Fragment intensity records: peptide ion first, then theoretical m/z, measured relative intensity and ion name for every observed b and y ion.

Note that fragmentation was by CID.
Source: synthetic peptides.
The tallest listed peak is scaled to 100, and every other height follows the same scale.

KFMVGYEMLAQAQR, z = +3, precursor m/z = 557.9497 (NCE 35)
```
* [175.119,8.00%] <y1>
* [251.640,5.00%] <y4^2>
* [287.159,12.00%] <y5^2>
* [303.178,33.01%] <y2>
* [343.701,10.00%] <y6^2>
* [374.215,50.00%] <y3>
* [407.211,4.00%] <b3>
* [409.221,11.00%] <y7^2>
* [428.207,5.00%] <b7^2>
* [473.742,3.00%] <y8^2>
* [493.727,13.00%] <b8^2>
* [502.273,85.01%] <y4>
* [506.280,8.00%] <b4>
* [550.269,10.00%] <b9^2>
* [563.301,2.00%] <b5>
* [573.310,100.00%] <y5>
* [583.785,4.00%] <y10^2>
* [585.788,50.00%] <b10^2>
* [633.319,3.00%] <y11^2>
* [649.817,50.00%] <b11^2>
* [685.336,58.98%] <b12^2>
* [686.394,37.99%] <y6>
* [698.839,1.00%] <y12^2>
* [726.364,8.00%] <b6>
* [749.365,52.00%] <b13^2>
* [772.373,5.00%] <y13^2>
* [817.435,5.00%] <y7>
* [855.407,17.00%] <b7>
* [986.447,20.00%] <b8>
* [1099.531,10.00%] <b9>
* [1170.569,5.00%] <b10>
```

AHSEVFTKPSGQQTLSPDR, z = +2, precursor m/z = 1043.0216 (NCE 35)
```
* [387.199,3.00%] <y3>
* [425.178,3.00%] <b4>
* [474.231,3.00%] <y4>
* [524.246,10.00%] <b5>
* [587.315,1.00%] <y5>
* [671.315,12.00%] <b6>
* [688.362,2.00%] <y6>
* [772.362,14.00%] <b7>
* [781.402,2.00%] <y14^2>
* [816.421,2.00%] <y7>
* [830.936,4.00%] <y15^2>
* [895.458,2.00%] <y16^2>
* [900.457,18.99%] <b8>
* [938.974,16.00%] <y17^2>
* [944.480,2.00%] <y8>
* [997.510,1.00%] <b9>
* [1001.501,3.00%] <y9>
* [1007.503,4.00%] <y18^2>
* [1088.533,2.00%] <y10>
* [1185.586,100.00%] <y11>
* [1269.622,1.00%] <b12>
* [1313.681,15.00%] <y12>
* [1397.681,2.00%] <b13>
* [1414.729,14.00%] <y13>
* [1561.797,12.00%] <y14>
* [1611.812,3.00%] <b15>
* [1660.865,3.00%] <y15>
* [1698.845,2.00%] <b16>
* [1876.940,1.00%] <y17>
* [1910.924,5.00%] <b18>
```

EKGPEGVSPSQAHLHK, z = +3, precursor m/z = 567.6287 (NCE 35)
```
* [284.172,5.26%] <y2>
* [459.251,18.42%] <y8^2>
* [502.767,21.06%] <y9^2>
* [534.315,5.26%] <y4>
* [552.301,5.26%] <y10^2>
* [580.812,23.68%] <y11^2>
* [605.352,5.26%] <y5>
* [645.333,2.63%] <y12^2>
* [693.860,18.42%] <y13^2>
* [709.357,5.26%] <b14^2>
* [722.371,100.00%] <y14^2>
* [777.887,34.20%] <b15^2>
* [784.384,2.63%] <b8>
* [917.495,7.89%] <y8>
* [1004.527,5.26%] <y9>
```

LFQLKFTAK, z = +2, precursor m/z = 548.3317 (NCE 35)
```
* [218.150,4.88%] <y2>
* [233.637,4.88%] <y4^2>
* [261.160,21.95%] <b2>
* [319.198,9.75%] <y3>
* [389.218,36.60%] <b3>
* [418.255,34.16%] <y7^2>
* [439.760,4.88%] <b7^2>
* [466.266,34.16%] <y4>
* [475.279,100.00%] <b8^2>
* [491.790,87.79%] <y8^2>
* [502.302,14.64%] <b4>
* [594.361,36.60%] <y5>
* [630.397,2.44%] <b5>
* [707.445,56.10%] <y6>
* [777.466,9.75%] <b6>
* [835.504,75.59%] <y7>
* [878.513,4.88%] <b7>
* [949.551,26.83%] <b8>
* [982.572,4.88%] <y8>
```